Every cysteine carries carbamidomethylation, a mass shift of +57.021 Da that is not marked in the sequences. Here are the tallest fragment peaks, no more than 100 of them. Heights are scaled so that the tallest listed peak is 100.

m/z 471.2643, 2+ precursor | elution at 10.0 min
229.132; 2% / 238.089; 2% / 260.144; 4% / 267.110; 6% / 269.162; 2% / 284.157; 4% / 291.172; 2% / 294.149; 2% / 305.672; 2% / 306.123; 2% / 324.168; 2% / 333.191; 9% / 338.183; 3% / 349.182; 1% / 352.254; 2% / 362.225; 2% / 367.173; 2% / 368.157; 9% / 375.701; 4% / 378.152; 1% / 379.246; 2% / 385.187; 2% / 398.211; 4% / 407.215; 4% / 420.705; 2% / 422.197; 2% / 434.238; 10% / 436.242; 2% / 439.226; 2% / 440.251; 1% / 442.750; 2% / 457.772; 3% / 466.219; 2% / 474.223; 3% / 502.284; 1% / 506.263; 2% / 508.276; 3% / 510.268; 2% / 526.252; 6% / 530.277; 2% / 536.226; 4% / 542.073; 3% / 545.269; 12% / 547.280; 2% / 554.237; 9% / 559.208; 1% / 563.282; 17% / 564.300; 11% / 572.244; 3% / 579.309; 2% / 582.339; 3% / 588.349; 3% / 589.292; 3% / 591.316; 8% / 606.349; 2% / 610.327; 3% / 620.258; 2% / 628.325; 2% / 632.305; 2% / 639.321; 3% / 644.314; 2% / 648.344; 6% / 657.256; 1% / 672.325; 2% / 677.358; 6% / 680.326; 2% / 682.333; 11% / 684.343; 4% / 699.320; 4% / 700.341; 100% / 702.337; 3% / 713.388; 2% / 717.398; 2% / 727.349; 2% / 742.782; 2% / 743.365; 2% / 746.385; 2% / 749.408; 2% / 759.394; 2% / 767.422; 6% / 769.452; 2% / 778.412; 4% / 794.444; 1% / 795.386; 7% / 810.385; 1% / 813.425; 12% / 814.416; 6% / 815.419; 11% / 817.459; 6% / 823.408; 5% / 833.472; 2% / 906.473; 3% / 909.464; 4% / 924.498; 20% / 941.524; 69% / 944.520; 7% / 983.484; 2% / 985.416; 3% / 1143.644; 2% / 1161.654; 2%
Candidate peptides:
* KIHETWK, 98%
Modified residues: none
Monoisotopic mass: 940.5131 Da
Backbone bonds with an ion: 6 of 6
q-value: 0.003
Source protein: DUF4272 domain-containing protein (Fjoh_4073, A5FCI8)
Taxon: Flavobacterium johnsoniae
Residues whose order the peaks leave open: none
Interpreted peaks: y5 (700.341) | prec (941.524) | y4 (563.282) | y6 (813.425) | y4-H2O (545.269) | y5-H2O (682.333) | y3 (434.238) | int HETW (554.237) | int HET (368.157) | y2 (333.191) | b6^2+ (398.211) | y6^2+ (407.215) | b3 (379.246)

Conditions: Organism(s): Flavobacterium johnsoniae. Digestion of the proteins employed trypsin. Instrument | timsTOF Pro.